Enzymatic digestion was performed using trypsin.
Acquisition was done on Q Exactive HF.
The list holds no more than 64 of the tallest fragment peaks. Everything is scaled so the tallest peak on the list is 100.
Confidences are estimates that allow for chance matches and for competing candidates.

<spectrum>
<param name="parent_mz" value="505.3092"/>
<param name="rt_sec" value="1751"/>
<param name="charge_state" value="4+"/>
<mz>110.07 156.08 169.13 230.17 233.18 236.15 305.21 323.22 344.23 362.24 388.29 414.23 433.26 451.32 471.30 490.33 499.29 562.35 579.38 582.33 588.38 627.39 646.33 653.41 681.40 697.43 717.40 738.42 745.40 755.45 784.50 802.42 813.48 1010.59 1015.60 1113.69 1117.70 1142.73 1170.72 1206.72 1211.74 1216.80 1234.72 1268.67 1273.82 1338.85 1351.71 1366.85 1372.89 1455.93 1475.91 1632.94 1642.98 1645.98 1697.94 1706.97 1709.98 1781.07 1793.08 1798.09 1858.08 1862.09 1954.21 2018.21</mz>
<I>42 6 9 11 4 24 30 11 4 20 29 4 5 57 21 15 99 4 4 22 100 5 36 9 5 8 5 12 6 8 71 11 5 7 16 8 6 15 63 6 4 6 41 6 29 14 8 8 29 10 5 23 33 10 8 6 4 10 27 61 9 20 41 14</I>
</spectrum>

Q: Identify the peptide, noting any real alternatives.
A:
1. [TMTpro]-GHM[Oxidation]VGK[TMTpro]PVHK[TMTpro] (99%)

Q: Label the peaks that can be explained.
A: 451.32 -> y_1, 588.38 -> y_2, 344.23 -> y_3^2, 784.50 -> y_4, 1216.80 -> y_5, 1273.82 -> y_6, 1372.89 -> y_7, 362.24 -> b_1, 499.29 -> b_2, 646.33 -> b_3, 745.40 -> b_4, 802.42 -> b_5, 1234.72 -> b_6, 1455.93 -> y_8-CH4SO, 582.33 -> b_3-CH4SO, 681.40 -> b_4-CH4SO, 738.42 -> b_5-CH4SO, 1170.72 -> b_6-CH4SO, 1366.85 -> b_8-CH4SO, 471.30 -> a_2, 717.40 -> a_4, 1206.72 -> a_6, 2018.21 -> precursor, 490.33 -> GK[TMTpro] internal, 110.07 -> immonium H, 305.21 -> cleaved tag

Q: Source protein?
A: Connector enhancer of kinase suppressor of ras 2 (Cnksr2, Q9Z1T4), residues 377 to 386.

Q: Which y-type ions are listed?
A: y1, y2, y3, y4, y5, y6 and y7.

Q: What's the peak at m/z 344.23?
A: The annotation at m/z 344.23 is y_3^2, which stands for the last 3 residues (VHK), charge 2+.